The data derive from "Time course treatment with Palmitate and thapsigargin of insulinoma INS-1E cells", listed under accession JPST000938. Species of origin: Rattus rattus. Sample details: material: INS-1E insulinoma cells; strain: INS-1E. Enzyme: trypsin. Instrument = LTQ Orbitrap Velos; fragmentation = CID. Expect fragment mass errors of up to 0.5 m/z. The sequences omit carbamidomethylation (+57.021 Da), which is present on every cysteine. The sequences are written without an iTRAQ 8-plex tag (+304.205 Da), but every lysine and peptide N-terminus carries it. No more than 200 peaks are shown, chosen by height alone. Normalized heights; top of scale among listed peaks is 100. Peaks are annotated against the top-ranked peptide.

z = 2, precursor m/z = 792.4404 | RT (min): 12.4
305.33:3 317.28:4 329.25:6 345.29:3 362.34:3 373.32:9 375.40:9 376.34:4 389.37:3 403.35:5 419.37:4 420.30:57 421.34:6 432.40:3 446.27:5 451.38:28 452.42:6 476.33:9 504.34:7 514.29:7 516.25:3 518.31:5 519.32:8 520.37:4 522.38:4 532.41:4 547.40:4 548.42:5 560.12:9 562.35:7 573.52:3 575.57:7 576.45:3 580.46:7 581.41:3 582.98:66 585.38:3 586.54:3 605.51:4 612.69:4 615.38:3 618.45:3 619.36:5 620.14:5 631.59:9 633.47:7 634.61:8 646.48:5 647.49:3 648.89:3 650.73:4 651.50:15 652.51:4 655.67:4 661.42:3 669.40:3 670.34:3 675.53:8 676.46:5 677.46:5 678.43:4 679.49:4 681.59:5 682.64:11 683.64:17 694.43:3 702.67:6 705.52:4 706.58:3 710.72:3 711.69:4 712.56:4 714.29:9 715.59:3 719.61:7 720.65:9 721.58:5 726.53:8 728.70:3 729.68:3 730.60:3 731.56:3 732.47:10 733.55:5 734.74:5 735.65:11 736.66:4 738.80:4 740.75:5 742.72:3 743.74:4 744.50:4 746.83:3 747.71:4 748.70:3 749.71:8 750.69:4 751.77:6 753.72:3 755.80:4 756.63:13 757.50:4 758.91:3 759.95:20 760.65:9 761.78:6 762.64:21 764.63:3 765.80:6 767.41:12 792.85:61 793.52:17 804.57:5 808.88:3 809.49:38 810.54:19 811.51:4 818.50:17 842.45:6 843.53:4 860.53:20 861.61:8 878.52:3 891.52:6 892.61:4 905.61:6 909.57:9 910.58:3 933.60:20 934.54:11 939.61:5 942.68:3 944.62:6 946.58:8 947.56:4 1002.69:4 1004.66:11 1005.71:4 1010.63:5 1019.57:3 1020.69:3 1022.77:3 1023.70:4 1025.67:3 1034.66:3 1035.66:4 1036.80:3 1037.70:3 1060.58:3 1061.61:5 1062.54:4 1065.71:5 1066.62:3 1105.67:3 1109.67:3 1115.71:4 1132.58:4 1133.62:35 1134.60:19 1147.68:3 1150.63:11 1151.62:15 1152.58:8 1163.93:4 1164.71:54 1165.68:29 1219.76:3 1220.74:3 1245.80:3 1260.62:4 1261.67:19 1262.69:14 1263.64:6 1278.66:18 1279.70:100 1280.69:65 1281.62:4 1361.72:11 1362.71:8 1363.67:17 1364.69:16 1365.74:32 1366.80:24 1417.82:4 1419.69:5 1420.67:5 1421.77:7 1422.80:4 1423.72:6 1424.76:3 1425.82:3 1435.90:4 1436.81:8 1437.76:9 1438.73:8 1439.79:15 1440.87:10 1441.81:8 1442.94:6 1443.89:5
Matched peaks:
  451.38 y1 +K
  580.46 y2 +E
  651.50 y3 +A
  909.57 y5 +EE
  1065.71 y6 +R
  1164.71 y7 +V
  582.98 y7++
  420.30 b1 +D
  519.32 b2 +V
  675.53 b3 +R
  804.57 b4 +E
  933.60 b5 +E
  1004.66 b6 +A
  1133.62 b7 +E
  562.35 y2-H2O
  633.47 y3-H2O
  891.52 y5-H2O
  1147.68 y7-NH3
  421.34 b1 isotope
  452.42 y1 isotope
  581.41 y2 isotope
  652.51 y3 isotope
  676.46 b3 isotope
  910.58 y5 isotope
  934.54 b5 isotope
  1005.71 b6 isotope
  1066.62 y6 isotope
  1134.60 b7 isotope
  1165.68 y7 isotope
Rank 1: DVREEAEK, leaning